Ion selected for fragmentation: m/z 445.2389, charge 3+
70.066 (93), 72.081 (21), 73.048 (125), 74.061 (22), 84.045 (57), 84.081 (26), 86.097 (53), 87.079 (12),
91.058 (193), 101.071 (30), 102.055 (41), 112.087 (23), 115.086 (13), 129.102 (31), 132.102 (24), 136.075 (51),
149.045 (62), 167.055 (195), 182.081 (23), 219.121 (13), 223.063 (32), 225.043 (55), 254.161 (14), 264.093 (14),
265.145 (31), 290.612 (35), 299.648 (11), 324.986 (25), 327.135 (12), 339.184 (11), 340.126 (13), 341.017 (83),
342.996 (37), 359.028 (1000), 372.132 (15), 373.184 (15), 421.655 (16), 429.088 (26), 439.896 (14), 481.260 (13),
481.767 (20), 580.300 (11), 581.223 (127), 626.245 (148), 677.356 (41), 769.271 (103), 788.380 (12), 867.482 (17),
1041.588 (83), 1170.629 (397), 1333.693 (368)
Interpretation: RTDRQPLREY [highly likely, 90%]
PTMs: none
Share of listed intensity explained: 23%
Backbone bonds with an ion: 6 of 9
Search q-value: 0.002
Protein match: Ubiquitin carboxyl-terminal hydrolase 40 (USP40, Q9NVE5)
Residues: 1036-1045
Taxon: Homo sapiens
Order not shown by the fragments: R1-D3, R8-E9
Peak identities: 182.081 (y(1)), 580.300 (y(4)), 677.356 (y(5)), 339.184 (y(5)++), 481.260 (y(7)++), 373.184 (b(3)), 265.145 (b(4)++), 867.482 (b(7)), 788.380 (y(6)-NH3), 1333.693 (precursor), 70.066 (immonium P), 74.061 (immonium T), 84.045 (immonium E-H2O), 86.097 (immonium L/I), 101.071 (immonium Q), 102.055 (immonium E), 112.087 (immonium R-NH3), 136.075 (immonium Y)

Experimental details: organism=Homo sapiens. Experimental condition: extract: MHC class I immunoprecipitated peptides. The samples were not digested with a protease. Note that the instrument was orbitrap.